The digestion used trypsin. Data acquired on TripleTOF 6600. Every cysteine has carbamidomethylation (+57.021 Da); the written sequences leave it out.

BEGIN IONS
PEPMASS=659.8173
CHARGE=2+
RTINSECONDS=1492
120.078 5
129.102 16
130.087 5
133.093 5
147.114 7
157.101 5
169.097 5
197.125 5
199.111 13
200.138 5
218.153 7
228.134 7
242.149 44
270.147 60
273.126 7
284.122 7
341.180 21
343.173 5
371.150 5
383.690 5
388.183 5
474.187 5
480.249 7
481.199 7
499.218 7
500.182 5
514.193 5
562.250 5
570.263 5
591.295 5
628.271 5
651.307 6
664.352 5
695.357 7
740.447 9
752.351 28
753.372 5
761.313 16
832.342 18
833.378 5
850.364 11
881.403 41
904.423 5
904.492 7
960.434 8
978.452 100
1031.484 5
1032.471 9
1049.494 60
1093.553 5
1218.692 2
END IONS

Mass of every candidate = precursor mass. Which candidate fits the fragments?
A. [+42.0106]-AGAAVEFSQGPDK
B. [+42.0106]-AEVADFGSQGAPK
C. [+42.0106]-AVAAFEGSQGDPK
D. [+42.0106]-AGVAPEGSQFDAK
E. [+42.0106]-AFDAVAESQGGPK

Candidate D. Count of matched b and y ions: 2 for A, 1 for B, 2 for C, 9 for D and 2 for E.

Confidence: 99%
Assigned peaks: 120.078 = imm F; 129.102 = y1-H2O; 130.087 = y1-NH3; 147.114 = y1; 169.097 = internal AP; 200.138 = y2-H2O; 218.153 = y2; 228.134 = internal GVA; 242.149 = a3; 270.147 = b3; 341.180 = b4; 480.249 = y4; 499.218 = internal PEGSQ; 651.307 = prec-NH3++; 752.351 = y7; 881.403 = y8; 960.434 = y9-H2O; 978.452 = y9; 1031.484 = y10-H2O; 1032.471 = y10-NH3; 1049.494 = y10